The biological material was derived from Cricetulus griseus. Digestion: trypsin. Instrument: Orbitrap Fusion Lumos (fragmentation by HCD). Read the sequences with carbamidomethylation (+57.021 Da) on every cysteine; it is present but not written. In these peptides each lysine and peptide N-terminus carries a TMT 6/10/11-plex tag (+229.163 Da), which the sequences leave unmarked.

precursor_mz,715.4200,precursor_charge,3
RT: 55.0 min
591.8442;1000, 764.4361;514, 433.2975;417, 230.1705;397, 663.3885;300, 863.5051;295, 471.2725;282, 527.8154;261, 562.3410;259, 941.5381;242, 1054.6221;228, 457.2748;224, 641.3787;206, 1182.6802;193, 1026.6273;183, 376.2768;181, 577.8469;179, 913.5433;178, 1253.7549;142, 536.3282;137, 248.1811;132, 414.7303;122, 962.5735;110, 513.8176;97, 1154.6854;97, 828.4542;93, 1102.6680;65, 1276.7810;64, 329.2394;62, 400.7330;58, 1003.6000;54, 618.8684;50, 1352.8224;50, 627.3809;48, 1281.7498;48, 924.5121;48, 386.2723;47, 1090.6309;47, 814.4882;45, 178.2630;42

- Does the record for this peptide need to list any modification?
  No, none to report.

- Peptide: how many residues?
  It has 16 residues.

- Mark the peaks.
  376.2768 [y1+ +K]; 433.2975 [y2+ +G]; 562.3410 [y3+ +E]; 663.3885 [y4+ +T]; 764.4361 [y5+ +T]; 863.5051 [y6+ +V]; 962.5735 [y7+ +V]; 1090.6309 [y8+ +Q]; 386.2723 [b1+ +R]; 828.4542 [b6+]; 414.7303 [b6++]; 941.5381 [b7+ +L]; 471.2725 [b7++]; 1054.6221 [b8+ +I]; 527.8154 [b8++]; 1182.6802 [b9+ +Q]; 591.8442 [b9++]; 1281.7498 [b10+ +V]; 641.3787 [b10++]; 924.5121 [b7-NH3+]; 913.5433 [a7+]; 1026.6273 [a8+]; 1154.6854 [a9+]; 1253.7549 [a10+]; 230.1705 [intact tag]

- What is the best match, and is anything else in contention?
  RPNSGSLIQVVTTEGK
Posterior probability: 99%

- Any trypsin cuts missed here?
  Missed cleavages: none.

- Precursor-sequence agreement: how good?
  That is an error of +0.7 ppm, since the calculated m/z is 715.4195.

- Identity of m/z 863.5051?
  The annotation at m/z 863.5051 is y6+, which stands for the last 6 residues (VTTEGK), charge 1+.

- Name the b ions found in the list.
  b1, b6, b7, b8, b9 and b10.